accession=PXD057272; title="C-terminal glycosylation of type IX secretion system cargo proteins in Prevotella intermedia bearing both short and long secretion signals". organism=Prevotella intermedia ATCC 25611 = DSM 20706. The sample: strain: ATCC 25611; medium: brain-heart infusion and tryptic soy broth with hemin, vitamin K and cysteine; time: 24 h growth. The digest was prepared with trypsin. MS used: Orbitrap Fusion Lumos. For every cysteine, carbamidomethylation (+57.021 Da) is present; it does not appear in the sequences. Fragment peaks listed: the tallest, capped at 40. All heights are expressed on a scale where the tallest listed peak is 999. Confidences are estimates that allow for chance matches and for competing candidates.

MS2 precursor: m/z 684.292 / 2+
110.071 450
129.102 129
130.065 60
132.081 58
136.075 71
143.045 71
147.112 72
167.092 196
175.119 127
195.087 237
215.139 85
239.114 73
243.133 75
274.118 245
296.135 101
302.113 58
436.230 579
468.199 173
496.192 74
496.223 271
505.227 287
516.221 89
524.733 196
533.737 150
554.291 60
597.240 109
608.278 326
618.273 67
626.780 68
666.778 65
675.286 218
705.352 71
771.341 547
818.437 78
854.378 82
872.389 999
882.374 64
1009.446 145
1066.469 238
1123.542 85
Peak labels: 175.119 y1 +R, 436.230 y4 +GFG, 608.278 y6 +GD, 771.341 y7 +Y, 872.389 y8 +T, 1009.446 y9 +H, 505.227 y9(2+), 1066.469 y10 +G, 533.737 y10(2+), 626.780 y11(2+) +W, 302.113 b2 +DW, 496.192 b4 +GH, 597.240 b5 +T, 854.378 y8-H2O, 496.223 y9-H2O(2+), 524.733 y10-H2O(2+), 274.118 a2, 468.199 a4, 675.286 precursor-H2O(2+), 167.092 internal GH-CO, 195.087 internal GH, 239.114 internal HT, 296.135 internal GHT, 110.071 imm H, 136.075 imm Y
Assignment: DWGHTYGDGFGR [firm, 99%]
Calculated mass: 1366.5691 Da; Intensity explained: 84%; Bonds covered: 8 of 11; Residues whose order the peaks leave open: G7-D8, G9-G11